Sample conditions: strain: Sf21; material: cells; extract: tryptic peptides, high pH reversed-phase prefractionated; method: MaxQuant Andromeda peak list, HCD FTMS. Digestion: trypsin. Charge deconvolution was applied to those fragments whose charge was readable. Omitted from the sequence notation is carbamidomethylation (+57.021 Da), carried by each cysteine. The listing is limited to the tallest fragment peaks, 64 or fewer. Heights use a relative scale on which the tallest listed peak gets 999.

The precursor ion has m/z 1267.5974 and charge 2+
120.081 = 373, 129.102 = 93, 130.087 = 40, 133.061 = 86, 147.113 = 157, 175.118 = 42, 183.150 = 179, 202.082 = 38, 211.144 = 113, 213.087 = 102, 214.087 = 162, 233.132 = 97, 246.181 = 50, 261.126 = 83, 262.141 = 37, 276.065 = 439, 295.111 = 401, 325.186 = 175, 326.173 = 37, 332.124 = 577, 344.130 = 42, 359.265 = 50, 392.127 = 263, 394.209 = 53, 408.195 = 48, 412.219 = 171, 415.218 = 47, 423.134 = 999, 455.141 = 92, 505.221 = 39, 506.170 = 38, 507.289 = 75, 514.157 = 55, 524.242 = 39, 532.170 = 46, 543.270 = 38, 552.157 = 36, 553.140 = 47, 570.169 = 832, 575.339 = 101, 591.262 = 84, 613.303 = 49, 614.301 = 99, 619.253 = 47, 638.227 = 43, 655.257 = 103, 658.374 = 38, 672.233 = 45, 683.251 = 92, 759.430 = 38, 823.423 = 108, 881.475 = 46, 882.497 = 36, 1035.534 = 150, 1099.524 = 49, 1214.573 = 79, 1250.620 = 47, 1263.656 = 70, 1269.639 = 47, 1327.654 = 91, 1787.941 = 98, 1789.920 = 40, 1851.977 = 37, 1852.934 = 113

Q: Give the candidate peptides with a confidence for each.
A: DCFM(+15.99)LPINSILDFETM(+15.99)SEIVK, 0.99

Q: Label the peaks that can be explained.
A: 120.08 imm. F, 129.10 y1-H2O, 130.09 y1-NH3, 147.11 y1, 183.15 internal LP-CO, 202.08 internal NS, 211.14 internal LP, 233.13 internal M(+15.99)L-CO, 246.18 y2, 261.13 internal M(+15.99)L, 276.07 b2, 295.11 internal FM(+15.99), 325.19 internal PIN, 359.27 y3, 408.20 internal FM(+15.99)L, 412.22 internal PINS, 423.13 b3, 455.14 internal CFM(+15.99), 506.17 b4-CH4SO, 552.16 b4-H2O, 570.17 b4, 575.34 y5, 619.25 b5-CH4SO, 655.26 a5, 658.37 y6-CH4SO, 683.25 b5, 759.43 y7-CH4SO, 823.42 y7, 1035.53 y9-CH4SO, 1099.52 y9, 1214.57 y10, 1327.65 y11, 1787.94 y16-CH4SO